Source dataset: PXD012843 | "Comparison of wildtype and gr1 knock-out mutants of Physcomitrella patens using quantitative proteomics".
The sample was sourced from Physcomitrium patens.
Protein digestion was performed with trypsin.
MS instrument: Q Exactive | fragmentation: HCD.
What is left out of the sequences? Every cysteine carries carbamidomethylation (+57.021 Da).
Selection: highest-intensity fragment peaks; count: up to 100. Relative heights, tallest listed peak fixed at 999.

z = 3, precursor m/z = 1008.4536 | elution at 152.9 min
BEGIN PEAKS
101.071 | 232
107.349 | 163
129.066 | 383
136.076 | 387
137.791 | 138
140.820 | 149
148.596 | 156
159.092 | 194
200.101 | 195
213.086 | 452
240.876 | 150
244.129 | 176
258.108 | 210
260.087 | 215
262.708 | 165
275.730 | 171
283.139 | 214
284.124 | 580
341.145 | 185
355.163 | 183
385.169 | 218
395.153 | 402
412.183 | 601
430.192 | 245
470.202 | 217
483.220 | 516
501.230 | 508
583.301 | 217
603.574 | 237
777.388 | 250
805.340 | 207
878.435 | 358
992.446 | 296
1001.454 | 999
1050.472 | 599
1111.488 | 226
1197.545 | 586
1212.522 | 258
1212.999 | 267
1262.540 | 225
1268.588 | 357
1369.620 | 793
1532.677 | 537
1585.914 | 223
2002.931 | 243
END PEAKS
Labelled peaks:
y5+	583.301
y7+	777.388
y8+	878.435
y10+	1050.472
y11+	1197.545
y12+	1268.588
y13+	1369.620
y14+	1532.677
y18++	1001.454
y20++	1111.488
y22++	1212.522
b2+	129.066
b3+	258.108
b5+	430.192
b6+	501.230
y18-H2O++	992.446
b4-H2O+	341.145
b5-H2O+	412.183
b6-H2O+	483.220
a2+	101.071
internal PD	213.086
internal TAA	244.129
internal SDG	260.087
internal PDA	284.124
internal PDAW	470.202
imm. Y	136.076
imm. W	159.092
Possible peptides: {"GAETAAVSDGYPDAWYTAFGDTGHAYTTK": "99%"}
Modified residues: none
Theoretical neutral mass: 3022.3257 Da
Matched intensity: 74%
Backbone bonds with an ion: 15 of 28
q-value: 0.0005
Protein match: Plastocyanin-like domain-containing protein (LOC112273318, A0A2K1IW34)
Residues: 151-179
Taxon: Physcomitrium patens
Measured neutral mass: 3022.339 Da
Specificity: one end was not made by the enzyme
Residues whose order the peaks leave open: G1-A2, T4-A5, S8-D9, G10-Y11, P12-W15, G20-D21, G23-H24, A25-K29